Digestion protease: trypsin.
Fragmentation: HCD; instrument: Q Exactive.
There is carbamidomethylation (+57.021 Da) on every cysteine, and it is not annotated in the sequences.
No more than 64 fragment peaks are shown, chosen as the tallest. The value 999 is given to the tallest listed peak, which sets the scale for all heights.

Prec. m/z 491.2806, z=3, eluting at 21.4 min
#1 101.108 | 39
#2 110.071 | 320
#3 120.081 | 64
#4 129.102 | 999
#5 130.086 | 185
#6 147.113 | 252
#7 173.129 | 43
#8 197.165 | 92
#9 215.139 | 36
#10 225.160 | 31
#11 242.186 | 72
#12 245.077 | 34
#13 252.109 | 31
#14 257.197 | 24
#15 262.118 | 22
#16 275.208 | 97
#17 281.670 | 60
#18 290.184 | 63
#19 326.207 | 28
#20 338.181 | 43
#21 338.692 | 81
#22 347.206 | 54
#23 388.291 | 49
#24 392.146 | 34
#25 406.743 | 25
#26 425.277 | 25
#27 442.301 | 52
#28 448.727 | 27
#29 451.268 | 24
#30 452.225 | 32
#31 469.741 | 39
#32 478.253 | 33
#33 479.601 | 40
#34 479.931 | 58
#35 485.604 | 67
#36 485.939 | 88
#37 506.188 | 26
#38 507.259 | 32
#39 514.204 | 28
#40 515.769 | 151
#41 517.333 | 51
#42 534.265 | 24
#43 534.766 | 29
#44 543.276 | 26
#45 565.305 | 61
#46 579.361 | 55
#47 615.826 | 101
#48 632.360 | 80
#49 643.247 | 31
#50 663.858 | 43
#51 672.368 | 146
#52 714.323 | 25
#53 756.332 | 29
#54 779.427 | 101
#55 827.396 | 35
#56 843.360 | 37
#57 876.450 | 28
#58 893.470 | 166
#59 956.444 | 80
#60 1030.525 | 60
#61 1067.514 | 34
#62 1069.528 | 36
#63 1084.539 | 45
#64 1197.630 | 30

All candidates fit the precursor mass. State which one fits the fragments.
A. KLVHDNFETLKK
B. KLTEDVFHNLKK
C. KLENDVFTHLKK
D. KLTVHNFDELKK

Result: D, KLTVHNFDELKK. Matched b and y ions per candidate: 8 for A, 9 for B, 8 for C and 20 for D.

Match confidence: 99%
Annotation:
y1-H2O	129.102
H immonium	110.071
y1	147.113
y1-NH3	130.086
y7	893.470
y8(2+)	515.769
y11(2+)	672.368
y6	779.427
y10(2+)	615.826
y2	275.208
parent-NH3(3+) M+1	485.939
b6-NH3(2+)	338.692
y5	632.360
b2	242.186
parent-NH3(3+)	485.604
F immonium	120.081
b5(2+)	290.184
y9(2+)	565.305
b5-NH3(2+)	281.670
y8	1030.525
b5	579.361
b6(2+)	347.206
b4	442.301
y4	517.333
y3	388.291
b9	1084.539
internal TVH	338.181
y11-NH3(2+)	663.858
b8-NH3(2+)	469.741
a1	101.108
internal LT	215.139
b9-NH3	1067.514
internal DE	245.077
internal FDE	392.146
b8(2+)	478.253
internal TVHN	452.225
y8-NH3(2+)	507.259
b2-NH3	225.160
internal HN	252.109
b10	1197.630
b9-NH3(2+) M+1	534.766
internal HNFD	514.204
b3-NH3	326.207
y7-NH3	876.450
internal NFDE	506.188
b4-NH3	425.277
b9-NH3(2+)	534.265
internal LTVH	451.268
y2-H2O	257.197
internal NF	262.118